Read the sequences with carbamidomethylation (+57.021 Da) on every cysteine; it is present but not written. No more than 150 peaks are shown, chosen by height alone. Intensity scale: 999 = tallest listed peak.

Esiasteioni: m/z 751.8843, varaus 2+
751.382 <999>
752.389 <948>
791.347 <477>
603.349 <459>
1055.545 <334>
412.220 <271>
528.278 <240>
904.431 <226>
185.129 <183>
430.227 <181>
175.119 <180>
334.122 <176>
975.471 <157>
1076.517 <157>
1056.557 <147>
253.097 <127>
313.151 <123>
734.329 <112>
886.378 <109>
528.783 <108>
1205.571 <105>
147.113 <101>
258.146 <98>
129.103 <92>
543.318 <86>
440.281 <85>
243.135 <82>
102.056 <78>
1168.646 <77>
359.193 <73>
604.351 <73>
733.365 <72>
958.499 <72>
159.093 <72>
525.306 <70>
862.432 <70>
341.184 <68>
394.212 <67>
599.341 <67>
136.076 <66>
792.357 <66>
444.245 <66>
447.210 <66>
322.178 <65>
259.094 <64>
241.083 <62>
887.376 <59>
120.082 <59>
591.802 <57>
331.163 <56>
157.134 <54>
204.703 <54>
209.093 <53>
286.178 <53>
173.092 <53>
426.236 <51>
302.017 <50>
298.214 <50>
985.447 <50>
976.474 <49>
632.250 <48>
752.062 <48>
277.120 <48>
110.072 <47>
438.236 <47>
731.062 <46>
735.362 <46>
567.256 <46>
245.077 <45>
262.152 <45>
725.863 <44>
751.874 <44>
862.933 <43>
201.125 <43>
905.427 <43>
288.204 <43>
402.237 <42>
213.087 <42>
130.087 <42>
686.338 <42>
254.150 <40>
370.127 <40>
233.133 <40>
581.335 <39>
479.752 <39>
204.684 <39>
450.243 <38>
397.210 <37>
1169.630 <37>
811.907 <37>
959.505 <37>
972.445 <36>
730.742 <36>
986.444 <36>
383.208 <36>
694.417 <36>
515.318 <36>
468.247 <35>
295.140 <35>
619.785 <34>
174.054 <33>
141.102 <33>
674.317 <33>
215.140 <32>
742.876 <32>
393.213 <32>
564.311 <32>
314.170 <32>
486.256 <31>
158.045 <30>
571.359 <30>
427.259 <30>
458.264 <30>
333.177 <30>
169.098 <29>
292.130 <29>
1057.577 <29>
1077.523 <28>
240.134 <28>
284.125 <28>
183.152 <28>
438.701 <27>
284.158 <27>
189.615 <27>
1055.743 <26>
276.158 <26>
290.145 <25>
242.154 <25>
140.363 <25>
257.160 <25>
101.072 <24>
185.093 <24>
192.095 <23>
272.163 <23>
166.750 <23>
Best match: LALETALGGQCVDR
Confidence: 0.99
Runners-up: none
Modified residues: only the fixed ones
Formula: C62H107N19O22S
Intensity explained: 21%
Bond coverage: 9 of 13
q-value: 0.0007
Protein: Telethonin (TCAP, O15273)
Residues: 117-130
Neutral mass: 1501.754 Da
Cleavage: one end was not made by the enzyme
Order not fixed by the main ion series: L1-A2, G9-V12
Explained peaks: 175.119: y1, 290.145: y2, 734.329: y6, 791.347: y7, 904.431: y8, 975.471: y9, 1076.517: y10, 1205.571: y11, 185.129: b2, 298.214: b3, 427.259: b4, 599.341: b6, 686.338: y13-H2O++, 581.335: b6-H2O, 694.417: b7-H2O, 157.134: a2, 742.876: p-H2O++, 286.178: int. TAL, 314.170: int. ALE, 101.072: Imm-Q, 102.056: Imm-E, 792.357: y7 isotope, 905.427: y8 isotope, 976.474: y9 isotope, 1077.523: y10 isotope

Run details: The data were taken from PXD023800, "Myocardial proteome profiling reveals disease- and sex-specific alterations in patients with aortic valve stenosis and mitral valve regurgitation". The biological source of the sample is Homo sapiens. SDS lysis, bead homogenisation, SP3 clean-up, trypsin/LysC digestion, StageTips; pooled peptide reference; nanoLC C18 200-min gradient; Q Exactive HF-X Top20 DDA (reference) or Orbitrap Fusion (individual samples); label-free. Conditions of this sample: run type: pooled QC; method: Q Exactive HF-X, label-free data-dependent acquisition, unfractionated. The digest was prepared with trypsin. Tandem mass spectra were obtained by HCD.